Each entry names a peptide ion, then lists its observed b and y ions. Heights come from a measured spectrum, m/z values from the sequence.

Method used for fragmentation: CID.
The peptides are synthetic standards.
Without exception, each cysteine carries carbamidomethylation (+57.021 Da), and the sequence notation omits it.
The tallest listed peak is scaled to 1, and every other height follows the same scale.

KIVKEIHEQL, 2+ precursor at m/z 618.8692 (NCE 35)
242.186 | 0.08 (b2)
260.160 | 0.03 (y2)
299.700 | 0.02 (b5^2)
341.255 | 0.04 (b3)
356.242 | 0.02 (b6^2)
384.698 | 0.01 (y6^2)
389.203 | 0.03 (y3)
448.745 | 0.03 (y7^2)
469.350 | 0.06 (b4)
489.293 | 0.05 (b8^2)
498.280 | 0.09 (y8^2)
526.262 | 0.13 (y4)
553.322 | 1.00 (b9^2)
554.822 | 0.23 (y9^2)
598.392 | 0.09 (b5)
639.346 | 0.08 (y5)
711.476 | 0.08 (b6)
768.389 | 0.10 (y6)
848.535 | 0.14 (b7)
896.484 | 0.10 (y7)
977.578 | 0.16 (b8)
995.552 | 0.16 (y8)
1105.636 | 0.01 (b9)
1108.636 | 0.09 (y9)

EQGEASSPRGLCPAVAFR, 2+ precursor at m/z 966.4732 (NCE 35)
393.224 | 0.04 (y3)
622.340 | 0.15 (y11^2)
660.383 | 0.17 (y6)
665.856 | 0.04 (y12^2)
709.372 | 0.04 (y13^2)
720.830 | 0.02 (b14^2)
744.891 | 0.80 (y14^2)
805.883 | 0.02 (b16^2)
809.412 | 0.04 (y15^2)
820.413 | 0.11 (y7)
837.923 | 0.11 (y16^2)
901.952 | 1.00 (y17^2)
933.497 | 0.07 (y8)
942.428 | 0.22 (b9)
990.519 | 0.26 (y9)
1112.533 | 0.04 (b11)
1272.564 | 0.09 (b12)
1440.654 | 0.02 (b14)
1539.722 | 0.09 (b15)
1610.759 | 0.04 (b16)
1757.828 | 0.11 (b17)

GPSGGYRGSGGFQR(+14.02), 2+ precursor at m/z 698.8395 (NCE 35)
242.114 | 0.04 (b3)
299.135 | 0.05 (b4)
317.193 | 0.05 (y2)
338.164 | 0.04 (b7^2)
356.156 | 0.03 (b5)
366.675 | 0.01 (b8^2)
410.191 | 0.02 (b9^2)
438.702 | 0.04 (b10^2)
439.733 | 0.07 (y8^2)
464.262 | 0.04 (y3)
467.212 | 0.01 (b11^2)
519.220 | 0.07 (b6)
521.283 | 0.15 (y4)
540.747 | 0.07 (b12^2)
549.776 | 0.17 (y10^2)
578.305 | 0.42 (y5)
604.776 | 0.16 (b13^2)
621.802 | 0.26 (y12^2)
665.337 | 0.28 (y6)
670.329 | 0.49 (y13^2)
675.321 | 0.69 (b7)
722.358 | 1.00 (y7)
732.342 | 0.06 (b8)
819.374 | 0.12 (b9)
876.396 | 0.10 (b10)
933.417 | 0.18 (b11)
1080.486 | 0.38 (b12)
1098.544 | 0.04 (y10)
1208.544 | 0.98 (b13)

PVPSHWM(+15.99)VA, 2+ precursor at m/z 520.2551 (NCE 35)
189.123 | 0.02 (y2)
197.128 | 0.26 (b2)
336.159 | 0.02 (y3)
422.195 | 0.15 (y7^2)
426.197 | 0.19 (b7^2)
471.729 | 0.02 (y8^2)
475.731 | 0.43 (b8^2)
659.297 | 0.01 (y5)
704.352 | 0.03 (b6)
843.382 | 1.00 (y7)
851.387 | 0.06 (b7)

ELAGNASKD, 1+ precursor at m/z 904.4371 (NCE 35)
262.140 | 0.06 (y2)
314.171 | 0.17 (b3)
349.172 | 0.17 (y3)
420.209 | 0.30 (y4)
485.235 | 0.06 (b5)
534.252 | 0.14 (y5)
556.273 | 0.35 (b6)
591.273 | 0.55 (y6)
643.305 | 0.25 (b7)
662.310 | 1.00 (y7)
771.400 | 0.77 (b8)
775.394 | 0.39 (y8)

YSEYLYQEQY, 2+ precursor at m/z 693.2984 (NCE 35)
310.140 | 0.06 (y2)
380.145 | 0.04 (b3)
439.182 | 0.09 (y3)
543.209 | 0.09 (b4)
567.241 | 0.95 (y4)
656.293 | 0.55 (b5)
730.304 | 0.72 (y5)
819.356 | 1.00 (b6)
843.388 | 0.13 (y6)
947.415 | 0.21 (b7)
1006.452 | 0.06 (y7)
1076.457 | 0.07 (b8)
1204.516 | 0.19 (b9)

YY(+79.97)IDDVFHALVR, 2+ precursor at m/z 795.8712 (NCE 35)
274.187 | 0.06 (y2)
371.722 | 0.02 (y6^2)
387.271 | 0.15 (y3)
407.100 | 0.55 (b2)
421.256 | 0.01 (y7^2)
458.309 | 0.35 (y4)
478.769 | 0.03 (y8^2)
520.184 | 0.19 (b3)
536.283 | 0.03 (y9^2)
592.825 | 0.24 (y10^2)
595.367 | 0.60 (y5)
602.739 | 0.02 (b9^2)
635.211 | 0.20 (b4)
659.281 | 0.02 (b10^2)
708.815 | 0.02 (b11^2)
714.340 | 0.17 (y11^2)
742.436 | 1.00 (y6)
750.238 | 0.41 (b5)
841.504 | 0.65 (y7)
849.307 | 0.13 (b6)
956.531 | 0.45 (y8)
996.375 | 0.06 (b7)
1071.558 | 0.54 (y9)
1133.434 | 0.29 (b8)
1184.642 | 0.47 (y10)
1204.471 | 0.20 (b9)
1317.555 | 0.18 (b10)
1416.624 | 0.29 (b11)

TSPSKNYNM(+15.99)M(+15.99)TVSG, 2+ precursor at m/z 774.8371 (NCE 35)
501.267 | 0.01 (b5)
510.223 | 0.02 (y5)
593.747 | 0.01 (b10^2)
615.310 | 0.02 (b6)
644.271 | 0.05 (b11^2)
657.258 | 0.04 (y6)
680.797 | 1.00 (y12^2)
693.805 | 0.33 (b12^2)
737.321 | 0.12 (b13^2)
778.373 | 0.01 (b7)
892.416 | 0.04 (b8)
934.365 | 0.01 (y8)
1039.451 | 0.02 (b9)
1048.407 | 0.02 (y9)
1186.487 | 0.02 (b10)
1287.534 | 0.02 (b11)
1360.587 | 0.02 (y12)

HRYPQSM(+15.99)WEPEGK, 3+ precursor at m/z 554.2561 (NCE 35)
204.134 | 0.25 (y2)
277.645 | 0.06 (b4^2)
294.167 | 0.18 (b2)
333.177 | 0.02 (y3)
341.675 | 0.22 (b5^2)
373.179 | 0.04 (y6^2)
385.191 | 0.10 (b6^2)
430.230 | 0.51 (y4)
446.697 | 0.02 (y7^2)
457.231 | 0.10 (b3)
458.708 | 0.24 (b7^2)
490.213 | 0.10 (y8^2)
559.272 | 0.04 (y5)
602.769 | 0.14 (y10^2)
616.269 | 0.43 (b9^2)
664.796 | 0.04 (b10^2)
682.342 | 0.14 (b5)
684.300 | 0.24 (y11^2)
729.317 | 1.00 (b11^2)
745.352 | 0.25 (y6)
757.828 | 0.10 (b12^2)
762.351 | 0.14 (y12^2)
769.374 | 0.02 (b6)
892.387 | 0.06 (y7)
916.409 | 0.08 (b7)
979.419 | 0.10 (y8)
1102.489 | 0.02 (b8)
1231.531 | 0.06 (b9)

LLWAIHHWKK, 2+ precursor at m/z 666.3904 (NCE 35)
227.175 | 0.05 (b2)
275.208 | 0.13 (y2)
367.721 | 0.02 (b6^2)
368.206 | 0.05 (y5^2)
413.255 | 0.10 (b3)
424.748 | 0.02 (y6^2)
436.250 | 0.02 (b7^2)
460.267 | 0.03 (y7^2)
461.287 | 0.19 (y3)
484.292 | 0.32 (b4)
529.290 | 0.07 (b8^2)
553.306 | 1.00 (y8^2)
593.338 | 0.87 (b9^2)
597.376 | 0.12 (b5)
598.346 | 0.37 (y4)
609.848 | 0.17 (y9^2)
734.435 | 0.31 (b6)
735.405 | 0.46 (y5)
848.489 | 0.27 (y6)
871.494 | 0.37 (b7)
919.526 | 0.26 (y7)
1057.573 | 0.34 (b8)
1105.605 | 0.24 (y8)
1185.668 | 0.27 (b9)

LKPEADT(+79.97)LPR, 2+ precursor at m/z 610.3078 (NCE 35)
175.119 | 0.02 (y1)
242.186 | 0.26 (b2)
270.163 | 0.01 (b5^2)
272.172 | 0.13 (y2)
376.671 | 0.02 (y6^2)
385.256 | 0.10 (y3)
418.184 | 0.03 (b7^2)
441.192 | 0.17 (y7^2)
468.282 | 0.09 (b4)
489.718 | 0.71 (y8^2)
523.252 | 0.01 (b9^2)
539.319 | 0.04 (b5)
553.766 | 0.11 (y9^2)
566.270 | 0.09 (y4)
654.346 | 0.08 (b6)
681.297 | 0.04 (y5)
752.334 | 0.06 (y6)
835.360 | 0.02 (b7)
881.376 | 0.11 (y7)
948.444 | 0.06 (b8)
978.429 | 1.00 (y8)
1045.497 | 0.01 (b9)

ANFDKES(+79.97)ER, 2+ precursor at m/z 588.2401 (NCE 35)
175.119 | 0.11 (y1)
186.087 | 0.12 (b2)
304.162 | 1.00 (y2)
333.156 | 0.21 (b3)
364.652 | 0.05 (y5^2)
422.166 | 0.02 (y6^2)
436.663 | 0.08 (b7^2)
448.183 | 0.50 (b4)
471.160 | 0.40 (y3)
495.700 | 0.91 (y7^2)
501.184 | 0.07 (b8^2)
552.721 | 0.38 (y8^2)
576.278 | 0.58 (b5)
600.203 | 0.13 (y4)
705.320 | 0.15 (b6)
728.297 | 0.54 (y5)
843.324 | 0.44 (y6)
872.319 | 0.12 (b7)
990.393 | 0.20 (y7)
1001.361 | 0.16 (b8)